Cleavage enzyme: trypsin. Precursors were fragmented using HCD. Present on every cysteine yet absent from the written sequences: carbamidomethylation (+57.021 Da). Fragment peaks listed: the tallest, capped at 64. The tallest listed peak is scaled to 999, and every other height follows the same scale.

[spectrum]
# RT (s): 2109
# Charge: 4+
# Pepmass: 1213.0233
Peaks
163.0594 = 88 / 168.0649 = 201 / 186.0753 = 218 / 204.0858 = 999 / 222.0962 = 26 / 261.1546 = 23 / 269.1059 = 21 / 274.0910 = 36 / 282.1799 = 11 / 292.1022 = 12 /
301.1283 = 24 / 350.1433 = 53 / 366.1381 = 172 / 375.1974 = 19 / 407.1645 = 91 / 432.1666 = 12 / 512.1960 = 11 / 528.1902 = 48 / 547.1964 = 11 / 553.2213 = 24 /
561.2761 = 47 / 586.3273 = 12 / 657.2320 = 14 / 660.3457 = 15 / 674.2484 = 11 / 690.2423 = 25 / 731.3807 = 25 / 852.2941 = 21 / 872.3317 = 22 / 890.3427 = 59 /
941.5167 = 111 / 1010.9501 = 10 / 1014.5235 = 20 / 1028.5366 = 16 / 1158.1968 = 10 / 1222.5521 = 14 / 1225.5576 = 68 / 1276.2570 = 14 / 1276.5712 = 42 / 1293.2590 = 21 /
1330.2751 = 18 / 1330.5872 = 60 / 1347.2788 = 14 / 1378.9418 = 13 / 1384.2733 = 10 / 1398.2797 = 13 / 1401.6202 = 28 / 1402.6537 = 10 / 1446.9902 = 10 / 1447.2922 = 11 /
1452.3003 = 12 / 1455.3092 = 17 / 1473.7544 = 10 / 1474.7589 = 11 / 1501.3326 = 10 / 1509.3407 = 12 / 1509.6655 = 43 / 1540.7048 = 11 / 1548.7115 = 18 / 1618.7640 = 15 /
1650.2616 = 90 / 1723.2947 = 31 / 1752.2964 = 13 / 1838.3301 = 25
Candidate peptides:
* MHYDQSQPPYYNVTAM[Oxidation]NVPIAVWNGGK carrying about 1753 Da of N-glycan of unsettled composition, 0.90
Measured neutral mass: 4848.064 Da
Fragment assignments: 168.0649 -> HexNAc-2H2O oxonium | 186.0753 -> HexNAc-H2O oxonium | 204.0858 -> HexNAc oxonium | 261.1546 -> y3 | 269.1059 -> b2 | 282.1799 -> int PIA | 301.1283 -> int HY | 366.1381 -> HexHexNAc oxonium | 375.1974 -> y4 | 432.1666 -> b3 | 512.1960 -> HexHexNAcFuc oxonium | 528.1902 -> Hex2HexNAc oxonium | 547.1964 -> b4 | 561.2761 -> y5 | 660.3457 -> y6 | 731.3807 -> y7 | 872.3317 -> b7-H2O | 890.3427 -> b7 | 941.5167 -> y9 | 1473.7544 -> y14 | 1474.7589 -> y14 13C | 1548.7115 -> Y0^2 | 1650.2616 -> Y1^2 | 1723.2947 -> Y1+Fuc^2